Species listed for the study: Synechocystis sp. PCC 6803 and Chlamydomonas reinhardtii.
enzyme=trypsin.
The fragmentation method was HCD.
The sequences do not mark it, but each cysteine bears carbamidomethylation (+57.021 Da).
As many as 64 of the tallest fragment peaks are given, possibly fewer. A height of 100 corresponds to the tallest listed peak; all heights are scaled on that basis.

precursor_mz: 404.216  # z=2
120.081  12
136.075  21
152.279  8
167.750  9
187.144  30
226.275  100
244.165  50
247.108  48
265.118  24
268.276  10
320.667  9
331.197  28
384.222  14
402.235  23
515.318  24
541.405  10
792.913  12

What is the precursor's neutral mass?
Neutral mass = 2 × (m/z − 1.00728) = 806.417 Da.

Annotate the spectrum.
immonium Y 136.075
y2 244.165
a2 265.118
y3 331.197
y4-H2O 384.222
y4 402.235
y5 515.318

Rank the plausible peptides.
EYLASPK, probability 99%

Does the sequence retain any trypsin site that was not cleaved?
It has none.

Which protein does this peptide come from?
glutathione transferase (CHLRE_17g742300v5, A0A2K3CRU8, Chlamydomonas reinhardtii), residues 202 to 208 (shared; other genes: 1).

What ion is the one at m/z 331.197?
The ion y3 accounts for m/z 331.197: the last 3 residues (SPK), charge 1+.

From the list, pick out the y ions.
y2, y3, y4 and y5.